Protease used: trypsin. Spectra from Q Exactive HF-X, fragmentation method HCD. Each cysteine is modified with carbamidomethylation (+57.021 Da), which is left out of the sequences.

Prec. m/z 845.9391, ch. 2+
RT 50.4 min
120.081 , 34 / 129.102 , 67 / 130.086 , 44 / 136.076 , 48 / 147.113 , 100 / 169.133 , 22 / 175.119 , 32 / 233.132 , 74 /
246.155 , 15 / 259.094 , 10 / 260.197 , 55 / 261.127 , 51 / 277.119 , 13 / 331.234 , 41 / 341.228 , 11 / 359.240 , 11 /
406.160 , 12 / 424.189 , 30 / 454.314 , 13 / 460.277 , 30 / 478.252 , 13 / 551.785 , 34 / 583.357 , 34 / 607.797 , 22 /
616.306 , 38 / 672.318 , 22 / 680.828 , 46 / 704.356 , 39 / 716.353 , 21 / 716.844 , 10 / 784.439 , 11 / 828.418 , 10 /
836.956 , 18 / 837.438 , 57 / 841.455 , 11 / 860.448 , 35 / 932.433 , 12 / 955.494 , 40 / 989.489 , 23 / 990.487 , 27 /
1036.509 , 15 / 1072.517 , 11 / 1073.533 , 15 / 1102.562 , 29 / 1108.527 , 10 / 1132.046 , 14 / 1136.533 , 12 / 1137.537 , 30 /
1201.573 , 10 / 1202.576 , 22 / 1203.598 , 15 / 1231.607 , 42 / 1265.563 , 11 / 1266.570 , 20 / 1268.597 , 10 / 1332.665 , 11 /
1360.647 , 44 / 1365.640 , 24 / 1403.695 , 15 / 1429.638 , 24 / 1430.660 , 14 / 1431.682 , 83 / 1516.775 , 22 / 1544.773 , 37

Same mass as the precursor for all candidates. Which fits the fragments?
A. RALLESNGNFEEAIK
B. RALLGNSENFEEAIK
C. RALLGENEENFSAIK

A, sequence RALLESNGNFEEAIK.

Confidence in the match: 0.99
Identified fragments:
F immonium	120.081
y1-H2O	129.102
y1-NH3	130.086
y1	147.113
int EE	259.094
y2	260.197
int FE	277.119
y3	331.234
b3	341.228
int FEE	406.160
b4	454.314
y4	460.277
b9++	478.252
b10++	551.785
b5	583.357
b11-NH3++	607.797
b11++	616.306
b12-NH3++	672.318
b12++	680.828
b13++	716.353
b7	784.439
b8	841.455
b9	955.494
b10	1102.562
y10	1108.527
b11	1231.607
b12	1360.647
a13	1403.695
b13	1431.682
y14-H2O	1516.775
b14	1544.773